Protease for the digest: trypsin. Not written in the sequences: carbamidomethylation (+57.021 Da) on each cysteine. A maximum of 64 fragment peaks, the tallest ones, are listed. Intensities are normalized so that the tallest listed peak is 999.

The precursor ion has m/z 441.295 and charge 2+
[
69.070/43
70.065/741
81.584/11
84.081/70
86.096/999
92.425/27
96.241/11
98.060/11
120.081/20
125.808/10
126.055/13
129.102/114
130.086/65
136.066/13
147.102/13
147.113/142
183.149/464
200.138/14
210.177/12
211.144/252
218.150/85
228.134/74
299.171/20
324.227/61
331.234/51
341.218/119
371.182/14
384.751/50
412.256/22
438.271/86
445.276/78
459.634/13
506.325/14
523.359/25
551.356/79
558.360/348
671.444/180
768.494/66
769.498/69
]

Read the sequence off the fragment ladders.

Charge 2+ and m/z 441.295 put the neutral mass of the precursor at 880.575 Da.

y series, reading in from the C-terminus, initial value water plus a proton (19.018):
y1 147.113: +128.095 = K
y2 218.150: +71.037 = A
y3 331.234: +113.084 = L/I
y4 445.276: +114.042 = N
y5 558.360: +113.084 = L/I
y6 671.444: +113.084 = L/I
y7 768.494: +97.050 = P
Taking the last y ion from MH+ leaves 113.09 = L/I

The b ions, taken from the N-terminus, build up from a proton (1.007):
b2 211.144: +210.137 = a gap (could be L/I + P, in either order)
b3 324.227: +113.083 = L/I
b5 551.356: +227.129 = a gap (could be A + R, or L/I + N, or Q + V, in either order)
Taking water and the last b ion from MH+ leaves 312.22 = a mass that would fit R + R

The peptide comes out as IPIINIAK, calculated mass 880.575 Da. These steps cannot tell L from I.

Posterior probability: 99%
Peak assignments: 70.065 is Imm-P, 84.081 is Imm-K-NH3, 86.096 is Imm-L/I, 129.102 is y1-H2O+, 130.086 is y1-NH3+, 147.113 is y1+, 183.149 is a2+, 200.138 is y2-H2O+, 211.144 is b2+, 218.150 is y2+, 228.134 is int IN, 299.171 is int NIA, 324.227 is b3+, 331.234 is y3+, 341.218 is int IIN, 384.751 is y7++, 412.256 is int INIA, 438.271 is int PIIN, 445.276 is y4+, 523.359 is a5+, 551.356 is b5+, 558.360 is y5+, 671.444 is y6+, 768.494 is y7+